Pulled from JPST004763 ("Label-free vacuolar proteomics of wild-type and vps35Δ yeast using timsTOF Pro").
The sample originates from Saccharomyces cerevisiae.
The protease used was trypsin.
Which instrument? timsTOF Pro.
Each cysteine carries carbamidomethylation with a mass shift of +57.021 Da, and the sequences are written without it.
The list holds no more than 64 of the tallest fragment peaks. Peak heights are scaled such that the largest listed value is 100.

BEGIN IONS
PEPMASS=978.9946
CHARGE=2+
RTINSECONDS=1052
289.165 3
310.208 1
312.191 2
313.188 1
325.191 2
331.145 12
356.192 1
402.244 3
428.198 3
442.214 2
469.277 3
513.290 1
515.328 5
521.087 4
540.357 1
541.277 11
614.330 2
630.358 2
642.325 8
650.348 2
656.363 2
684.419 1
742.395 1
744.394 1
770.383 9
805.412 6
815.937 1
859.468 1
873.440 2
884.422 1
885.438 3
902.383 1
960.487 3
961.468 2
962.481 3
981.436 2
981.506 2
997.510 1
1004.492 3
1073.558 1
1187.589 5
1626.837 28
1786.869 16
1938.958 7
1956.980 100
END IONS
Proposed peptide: VACPLTQNLSENDLINR (0.99)
Modifications: only the fixed ones; Formula: C81H137N25O29S; Calculated mass: 1955.9735 Da; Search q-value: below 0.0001; Source protein: Phospholipid-transporting ATPase NEO1 (NEO1, P40527); Location: 317-333; Stretches of unproven order: V1-A2, N16-R17
Peak assignments: y2 289.165, PLT internal 312.191, b3 331.145, QNL internal 356.192, y3 402.244, b4 428.198, ACPL internal 442.214, y4 515.328, b5 541.277, a6 614.330, y5 630.358, b6 642.325, y6 744.394, b7 770.383, y14-NH3²⁺ 805.412, y7 873.440, b8 884.422, y15-NH3²⁺ 885.438, y8 960.487, b9 997.510, y9 1073.558, y10 1187.589, y14 1626.837, y15 1786.869, p 1956.980